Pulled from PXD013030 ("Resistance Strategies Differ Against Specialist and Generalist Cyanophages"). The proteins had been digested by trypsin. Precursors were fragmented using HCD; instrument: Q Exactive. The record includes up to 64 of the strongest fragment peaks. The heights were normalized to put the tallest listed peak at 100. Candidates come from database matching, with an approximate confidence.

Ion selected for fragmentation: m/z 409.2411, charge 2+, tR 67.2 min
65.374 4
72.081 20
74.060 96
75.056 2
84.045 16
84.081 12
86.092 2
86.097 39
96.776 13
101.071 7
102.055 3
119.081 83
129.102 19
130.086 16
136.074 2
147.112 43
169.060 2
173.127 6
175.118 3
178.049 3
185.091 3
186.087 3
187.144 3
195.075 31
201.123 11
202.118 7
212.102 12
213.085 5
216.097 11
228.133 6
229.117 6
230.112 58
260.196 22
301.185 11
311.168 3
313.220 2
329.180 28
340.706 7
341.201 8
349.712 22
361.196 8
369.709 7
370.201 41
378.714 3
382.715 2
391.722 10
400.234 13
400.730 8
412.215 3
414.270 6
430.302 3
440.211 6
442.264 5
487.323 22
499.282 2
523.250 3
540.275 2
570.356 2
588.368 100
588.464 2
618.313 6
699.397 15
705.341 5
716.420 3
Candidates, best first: {"TQTGGLLK": "65%", "TQTGGILK": "35%"}
Leucine and isoleucine cannot be told apart here.
Observed mass: 816.468 Da
Marked peaks for the first candidate:
- a1+, 74.060
- imm Q-NH3, 84.045
- imm K-NH3, 84.081
- imm L/I, 86.097
- imm Q, 101.071
- y1-H2O+, 129.102
- y1-NH3+, 130.086
- y1+, 147.112
- a2+, 202.118
- b2-H2O+, 212.102
- b2-NH3+, 213.085
- TGG internal, 216.097
- GGL internal, 228.133
- b2+, 230.112
- y2+, 260.196
- TGGL internal, 329.180
- y7-H2O++, 349.712
- p-H2O++, 400.234
- p-NH3++, 400.730
- y4+, 430.302
- y5+, 487.323
- b6-H2O+, 540.275
- y6-H2O+, 570.356
- y6+, 588.368
- y7-NH3+, 699.397
- y7+, 716.420